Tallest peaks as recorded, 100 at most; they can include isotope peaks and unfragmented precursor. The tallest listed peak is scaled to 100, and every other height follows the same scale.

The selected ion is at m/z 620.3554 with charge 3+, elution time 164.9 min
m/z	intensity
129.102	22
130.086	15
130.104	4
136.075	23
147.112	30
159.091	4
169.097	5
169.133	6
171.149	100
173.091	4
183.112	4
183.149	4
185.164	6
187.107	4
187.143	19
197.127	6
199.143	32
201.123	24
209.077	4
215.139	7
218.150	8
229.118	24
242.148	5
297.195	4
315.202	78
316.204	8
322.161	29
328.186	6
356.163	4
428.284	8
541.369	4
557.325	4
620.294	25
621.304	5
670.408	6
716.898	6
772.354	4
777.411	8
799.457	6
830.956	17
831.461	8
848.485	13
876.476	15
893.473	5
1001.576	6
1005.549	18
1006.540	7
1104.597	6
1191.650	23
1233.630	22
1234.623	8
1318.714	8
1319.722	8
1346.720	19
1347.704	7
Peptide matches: unknown
Precursor neutral mass: 1858.044 Da

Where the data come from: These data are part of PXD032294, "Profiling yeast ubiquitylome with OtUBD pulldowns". Sample organism: Saccharomyces cerevisiae. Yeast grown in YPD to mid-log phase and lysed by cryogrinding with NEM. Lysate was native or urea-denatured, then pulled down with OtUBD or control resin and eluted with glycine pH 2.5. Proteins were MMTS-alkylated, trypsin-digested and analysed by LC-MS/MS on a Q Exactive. The sample: material: whole cell lysate, affinity pulldown eluate; medium: YPD; time: mid-exponential phase. The protein sample was treated with trypsin for digestion. For these measurements the instrument was Q Exactive.